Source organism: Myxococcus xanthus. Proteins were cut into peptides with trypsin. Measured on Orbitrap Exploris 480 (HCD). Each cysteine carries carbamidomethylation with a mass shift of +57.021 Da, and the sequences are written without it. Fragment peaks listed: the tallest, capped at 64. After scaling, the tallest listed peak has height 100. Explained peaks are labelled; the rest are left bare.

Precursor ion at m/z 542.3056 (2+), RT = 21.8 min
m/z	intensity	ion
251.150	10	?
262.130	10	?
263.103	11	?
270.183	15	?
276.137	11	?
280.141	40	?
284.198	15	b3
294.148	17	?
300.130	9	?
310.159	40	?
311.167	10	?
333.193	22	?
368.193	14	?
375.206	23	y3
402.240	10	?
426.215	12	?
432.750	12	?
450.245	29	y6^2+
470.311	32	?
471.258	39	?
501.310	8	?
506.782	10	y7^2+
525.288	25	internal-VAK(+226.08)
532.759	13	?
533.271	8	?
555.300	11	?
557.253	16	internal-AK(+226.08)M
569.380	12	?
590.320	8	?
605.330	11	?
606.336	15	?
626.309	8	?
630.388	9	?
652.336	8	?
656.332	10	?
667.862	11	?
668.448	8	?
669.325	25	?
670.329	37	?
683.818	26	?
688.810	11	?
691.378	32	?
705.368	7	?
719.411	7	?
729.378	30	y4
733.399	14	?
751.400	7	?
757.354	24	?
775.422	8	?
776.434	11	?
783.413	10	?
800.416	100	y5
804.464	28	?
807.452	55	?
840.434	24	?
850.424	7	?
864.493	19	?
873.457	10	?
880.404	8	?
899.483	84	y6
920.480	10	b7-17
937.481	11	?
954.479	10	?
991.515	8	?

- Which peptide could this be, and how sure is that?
  ALVAK(+226.08)MPK
Reliability: probable

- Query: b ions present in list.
  b3.

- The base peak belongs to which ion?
  You are looking at y5 at m/z 800.416, which corresponds to the last 5 residues (AKMPK), charge 1+.

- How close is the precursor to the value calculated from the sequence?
  Against the calculated m/z of 542.3063, the error is -1.3 ppm.